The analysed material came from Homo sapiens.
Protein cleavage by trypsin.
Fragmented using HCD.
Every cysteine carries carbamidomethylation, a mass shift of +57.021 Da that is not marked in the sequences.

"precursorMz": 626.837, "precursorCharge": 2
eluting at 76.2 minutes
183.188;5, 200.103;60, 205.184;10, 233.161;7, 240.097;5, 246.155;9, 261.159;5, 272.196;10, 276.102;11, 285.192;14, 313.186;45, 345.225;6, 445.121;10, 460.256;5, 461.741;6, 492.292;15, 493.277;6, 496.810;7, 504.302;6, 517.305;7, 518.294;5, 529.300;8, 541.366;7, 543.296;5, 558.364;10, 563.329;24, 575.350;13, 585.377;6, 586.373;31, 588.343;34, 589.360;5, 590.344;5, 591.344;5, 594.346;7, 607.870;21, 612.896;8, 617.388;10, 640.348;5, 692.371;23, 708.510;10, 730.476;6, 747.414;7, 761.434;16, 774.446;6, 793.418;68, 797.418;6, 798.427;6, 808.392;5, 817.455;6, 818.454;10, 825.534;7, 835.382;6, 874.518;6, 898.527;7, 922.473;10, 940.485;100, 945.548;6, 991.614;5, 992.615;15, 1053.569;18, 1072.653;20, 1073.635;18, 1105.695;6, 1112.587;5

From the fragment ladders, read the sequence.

The precursor's neutral mass is 1251.659 Da, given m/z 626.837 and charge 2+.

Start at 19.018 (water plus a proton) and follow the y series from the C-terminus:
y2 246.155: +227.137 = a mass that would fit A + R, or L/I + N, or Q + V
y3 345.225: +99.070 = V
y4 492.292: +147.067 = F
y5 563.329: +71.037 = A
y6 692.371: +129.042 = E
y7 793.418: +101.047 = T
y8 940.485: +147.067 = F
y9 1053.569: +113.084 = L/I
The last y ion falls 199.10 short of MH+, which corresponds to a mass that would fit A + Q

b series, reading in from the N-terminus, initial value a proton (1.007):
b2 200.103: +199.096 = a mass that would fit A + Q
b3 313.186: +113.083 = L/I
b4 460.256: +147.070 = F

From these steps alone: [gap 199.096]LFTEAFV[gap 227.137]. L stands for leucine or isoleucine, which have the same mass.

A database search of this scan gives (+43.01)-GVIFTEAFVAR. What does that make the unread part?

199.096 = (+43.01)-GV (calculated 199.096)
227.137 = AR (calculated 227.138)
Calculated mass 1251.661 Da; observed 1251.659 Da.

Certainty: near certain
Annotated peaks: {"b(2)": 200.103, "y(2)": 246.155, "internal IF": 261.159, "a(3)": 285.192, "b(3)": 313.186, "y(3)": 345.225, "b(4)": 460.256, "y(8)-H2O 2+": 461.741, "y(4)": 492.292, "b(5)-H2O": 543.296, "y(5)": 563.329, "y(6)": 692.371, "y(7)": 793.418, "y(8)-H2O": 922.473, "y(8)": 940.485, "y(9)": 1053.569}